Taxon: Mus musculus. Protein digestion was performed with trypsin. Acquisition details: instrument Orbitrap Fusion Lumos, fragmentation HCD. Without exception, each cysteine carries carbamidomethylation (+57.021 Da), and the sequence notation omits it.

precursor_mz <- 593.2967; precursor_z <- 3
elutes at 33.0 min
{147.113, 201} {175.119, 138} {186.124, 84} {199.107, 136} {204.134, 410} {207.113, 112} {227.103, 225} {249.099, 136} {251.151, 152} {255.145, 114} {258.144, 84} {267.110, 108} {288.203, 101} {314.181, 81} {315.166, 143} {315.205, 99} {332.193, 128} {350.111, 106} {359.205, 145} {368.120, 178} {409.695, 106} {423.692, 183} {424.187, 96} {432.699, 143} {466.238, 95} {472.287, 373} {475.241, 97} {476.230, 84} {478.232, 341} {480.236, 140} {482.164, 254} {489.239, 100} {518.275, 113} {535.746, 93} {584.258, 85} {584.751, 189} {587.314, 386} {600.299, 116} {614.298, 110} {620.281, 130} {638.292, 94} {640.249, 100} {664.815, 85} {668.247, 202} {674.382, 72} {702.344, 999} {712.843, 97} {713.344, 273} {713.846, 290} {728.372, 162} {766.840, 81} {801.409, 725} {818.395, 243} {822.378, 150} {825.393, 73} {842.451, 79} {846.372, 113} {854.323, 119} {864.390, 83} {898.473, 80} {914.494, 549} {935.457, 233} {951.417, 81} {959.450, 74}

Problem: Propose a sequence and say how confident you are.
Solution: EHKENPELVDDLSPR 0.99

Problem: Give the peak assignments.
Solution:
175.12	y1
359.21	y3
472.29	y4
587.31	y5
702.34	y6
801.41	y7
914.49	y8
267.11	b2
638.29	b5
864.39	b7
432.70	b7++
489.24	b8++
255.15	y2-NH3
249.10	b2-H2O
620.28	b5-H2O
846.37	b7-H2O
423.69	b7-H2O++
424.19	b7-NH3++
959.45	b8-H2O
480.24	b8-H2O++
199.11	int(PE-CO)
227.10	int(PE)
258.14	int(KE)
Apparently also in the isolation window: DDHNWWQGK, 2+, precursor 593.26. Ions: y1 147.11, y2 204.13, y3 332.19, b3 368.12, b4 482.16, y4 518.28, b5 668.25, y6 818.40, b6 854.32